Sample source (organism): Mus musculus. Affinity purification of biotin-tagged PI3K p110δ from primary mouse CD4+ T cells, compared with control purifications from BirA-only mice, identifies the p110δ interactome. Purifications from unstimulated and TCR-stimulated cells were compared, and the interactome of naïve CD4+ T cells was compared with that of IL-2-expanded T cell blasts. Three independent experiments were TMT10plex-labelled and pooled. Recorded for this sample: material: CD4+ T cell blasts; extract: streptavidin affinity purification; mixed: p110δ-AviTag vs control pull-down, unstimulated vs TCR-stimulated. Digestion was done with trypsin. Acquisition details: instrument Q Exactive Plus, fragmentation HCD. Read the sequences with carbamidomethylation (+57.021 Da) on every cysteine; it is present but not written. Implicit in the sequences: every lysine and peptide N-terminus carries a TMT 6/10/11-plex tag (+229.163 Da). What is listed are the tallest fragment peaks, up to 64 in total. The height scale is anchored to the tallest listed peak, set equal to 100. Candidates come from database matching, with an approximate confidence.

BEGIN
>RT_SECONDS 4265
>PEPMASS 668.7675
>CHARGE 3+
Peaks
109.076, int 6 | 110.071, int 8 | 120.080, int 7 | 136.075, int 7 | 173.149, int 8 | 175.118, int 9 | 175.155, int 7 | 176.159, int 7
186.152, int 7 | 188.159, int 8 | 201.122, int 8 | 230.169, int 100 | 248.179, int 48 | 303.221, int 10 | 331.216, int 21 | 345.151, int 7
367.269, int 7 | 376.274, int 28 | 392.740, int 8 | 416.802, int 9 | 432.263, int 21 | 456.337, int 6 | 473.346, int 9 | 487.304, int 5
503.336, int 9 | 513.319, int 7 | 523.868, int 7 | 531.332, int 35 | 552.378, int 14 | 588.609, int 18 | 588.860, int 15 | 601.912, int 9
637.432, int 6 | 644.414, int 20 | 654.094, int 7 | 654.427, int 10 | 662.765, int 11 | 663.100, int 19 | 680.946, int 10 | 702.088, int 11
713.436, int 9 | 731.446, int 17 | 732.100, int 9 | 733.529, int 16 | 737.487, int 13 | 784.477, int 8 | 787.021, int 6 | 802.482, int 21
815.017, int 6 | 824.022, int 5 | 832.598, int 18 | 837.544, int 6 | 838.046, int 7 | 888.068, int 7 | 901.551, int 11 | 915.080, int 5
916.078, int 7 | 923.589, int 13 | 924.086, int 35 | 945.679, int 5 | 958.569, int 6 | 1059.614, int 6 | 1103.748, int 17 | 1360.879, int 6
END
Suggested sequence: TTVISAVGTIVKK (prob. 99%)
PTMs: only the fixed ones; Elemental formula: C83[13C]12H169N18[15N]3O24; Monoisotopic mass: 2003.2963 Da; Precursor error: -7.8 ppm; Share of listed intensity explained: 65%; Cleavages seen: 12 of 12; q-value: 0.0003; Protein match: SAP30-binding protein (Sap30bp, Q02614); Position in protein: 293-305; Organism: Mus musculus
Ions assigned: y1 = 376.274; y2 = 733.529; y2++ = 367.269; y3 = 832.598; y3++ = 416.802; y4 = 945.679; y4++ = 473.346; y5++ = 523.868; y6 = 1103.748; y6++ = 552.378; y7++ = 601.912; y8++ = 637.432; y9 = 1360.879; y9++ = 680.946; y10++ = 737.487; y11++ = 787.021; y12++ = 837.544; b1 = 331.216; b2 = 432.263; b3 = 531.332; b4 = 644.414; b5 = 731.446; b6 = 802.482; b7 = 901.551; b8 = 958.569; b9 = 1059.614; b12++ = 815.017; b3-H2O = 513.319; b5-H2O = 713.436; b6-H2O = 784.477; a1 = 303.221; a3 = 503.336; p-H2O+++ = 662.765; p-NH3+++ = 663.100; int TV = 201.122; tag ion = 230.169; y12++ isotope = 838.046